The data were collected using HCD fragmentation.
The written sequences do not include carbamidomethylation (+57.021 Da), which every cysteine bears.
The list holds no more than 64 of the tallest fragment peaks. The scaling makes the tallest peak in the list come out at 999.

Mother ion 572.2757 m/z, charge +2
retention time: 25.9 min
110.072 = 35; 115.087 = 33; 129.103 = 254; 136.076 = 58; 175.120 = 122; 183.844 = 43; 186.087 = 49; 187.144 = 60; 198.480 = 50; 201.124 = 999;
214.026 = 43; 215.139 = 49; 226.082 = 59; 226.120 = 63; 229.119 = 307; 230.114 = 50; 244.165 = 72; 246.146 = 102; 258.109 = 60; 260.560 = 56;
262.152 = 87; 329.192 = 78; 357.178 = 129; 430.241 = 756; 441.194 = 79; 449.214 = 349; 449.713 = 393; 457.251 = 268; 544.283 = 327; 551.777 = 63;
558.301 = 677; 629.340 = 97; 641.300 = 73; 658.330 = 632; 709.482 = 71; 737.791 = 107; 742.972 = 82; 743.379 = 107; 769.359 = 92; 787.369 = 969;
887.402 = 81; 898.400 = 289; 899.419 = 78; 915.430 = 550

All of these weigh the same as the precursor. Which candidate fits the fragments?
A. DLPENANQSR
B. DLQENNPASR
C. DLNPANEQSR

B: DLQENNPASR. b and y ions with a match: 4 for A, 9 for B and 4 for C.

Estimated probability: 99%
Peak labels: y1 175.120, a2 201.124, b2 229.119, int. QE-CO 230.114, int. QE 258.109, y2 262.152, b3 357.178, y4 430.241, y8-H2O++ 449.214, y8-H2O++ isotope 449.713, y5 544.283, y6-NH3 641.300, y6 658.330, y7-H2O 769.359, y7 787.369, y8-NH3 898.400, y8 915.430